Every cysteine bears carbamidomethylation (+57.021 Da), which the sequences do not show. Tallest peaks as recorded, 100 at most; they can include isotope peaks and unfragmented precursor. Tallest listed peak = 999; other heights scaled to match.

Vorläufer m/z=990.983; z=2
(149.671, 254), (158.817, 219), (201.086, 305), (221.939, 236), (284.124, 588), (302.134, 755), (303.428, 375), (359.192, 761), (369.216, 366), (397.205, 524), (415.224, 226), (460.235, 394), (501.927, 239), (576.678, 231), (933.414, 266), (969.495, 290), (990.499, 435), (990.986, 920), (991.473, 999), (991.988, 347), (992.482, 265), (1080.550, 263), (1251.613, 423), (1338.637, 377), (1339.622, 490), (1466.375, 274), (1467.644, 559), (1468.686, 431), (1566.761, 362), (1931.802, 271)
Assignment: AETIVESGDGWTFKTPDK (probable)
Mods: none
Matched intensity: 45%
Bond coverage: 7 of 17
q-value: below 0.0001
Taxon: Bacillus atrophaeus
Residues the ladder does not order: A1-E2, V5-E6, G8-K14, P16-K18
Fragment annotation: 359.19 is y3; 460.24 is y4; 1251.61 is y11; 1338.64 is y12; 1566.76 is y14; 201.09 is b2; 302.13 is b3; 415.22 is b4; 284.12 is b3-H2O; 397.21 is b4-H2O; 990.99 is p^2

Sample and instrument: Taxonomy: Bacillus atrophaeus ATCC 9372. Recorded for this sample: strain: ATCC 9372; material: spores; extract: SDS-PAGE single band, trypsin digest. The proteins were cleaved with trypsin. The data come from Q Exactive HF.